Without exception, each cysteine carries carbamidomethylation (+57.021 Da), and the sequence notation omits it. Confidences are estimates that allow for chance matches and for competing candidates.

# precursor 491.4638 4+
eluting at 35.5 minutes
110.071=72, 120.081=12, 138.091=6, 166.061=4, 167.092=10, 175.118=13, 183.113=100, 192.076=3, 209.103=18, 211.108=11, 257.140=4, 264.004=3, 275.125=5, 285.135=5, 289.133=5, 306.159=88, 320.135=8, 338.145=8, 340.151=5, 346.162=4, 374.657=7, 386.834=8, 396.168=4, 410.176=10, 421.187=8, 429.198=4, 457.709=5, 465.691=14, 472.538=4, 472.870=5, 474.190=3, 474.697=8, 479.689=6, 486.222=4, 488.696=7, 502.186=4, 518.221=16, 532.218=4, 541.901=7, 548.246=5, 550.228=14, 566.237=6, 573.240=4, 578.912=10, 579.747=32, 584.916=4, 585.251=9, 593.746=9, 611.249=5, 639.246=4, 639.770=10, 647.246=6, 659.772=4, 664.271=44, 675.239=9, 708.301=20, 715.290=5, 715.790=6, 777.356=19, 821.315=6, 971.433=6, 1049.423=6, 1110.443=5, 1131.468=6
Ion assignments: 175.118: y(1) +R | 306.159: y(2) +M | 421.187: y(3) +D | 550.228: y(4) +E | 664.271: y(5) +N | 777.356: y(6) +I | 457.709: y(7)^2 +H | 971.433: y(8) +G | 486.222: y(8)^2 | 1131.468: y(9) +C | 566.237: y(9)^2 | 639.770: y(10)^2 +F | 708.301: y(11)^2 +H | 472.538: y(11)^3 | 518.221: y(12)^3 +H | 541.901: y(13)^3 +A | 584.916: y(14)^3 +E | 211.108: b(2) +[Gln->pyro-Glu]-QV | 340.151: b(3) +E | 548.246: b(5) +AH | 1049.423: b(9) | 593.746: b(10)^2 +H | 396.168: b(10)^3 | 289.133: y(2)-17 | 532.218: y(4)-18 | 647.246: y(5)-17 | 183.113: a(2) | 209.103: internal AH | 257.140: internal HF-28 | 275.125: internal HH | 285.135: internal HF | 320.135: internal EAH-18 | 338.145: internal EAH | 346.162: internal AHH | 502.186: internal HFCG | 110.071: imm(H) | 120.081: imm(F) | 472.870: y(11)^3+i | 585.251: y(14)^3+i
Interpretation: [Gln->pyro-Glu]-QVEAHHFCGHINEDMR, confident, 99%
Mods: cyclisation to pyroglutamate on the N-terminus | Molecular formula: C82H119N27O26S2 | Backbone bonds with an ion: 14 of 15 | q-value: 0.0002 | Order taken from the database: Q1-V2

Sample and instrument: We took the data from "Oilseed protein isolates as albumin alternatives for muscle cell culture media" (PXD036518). The sample: organism: Brassica napus; material: rapeseed protein isolate; extract: alkaline extraction, acid precipitation, soluble at pH 7.2, ultrafiltration 3 kDa. The protease used was trypsin. Acquisition: HCD on Orbitrap Exploris 480.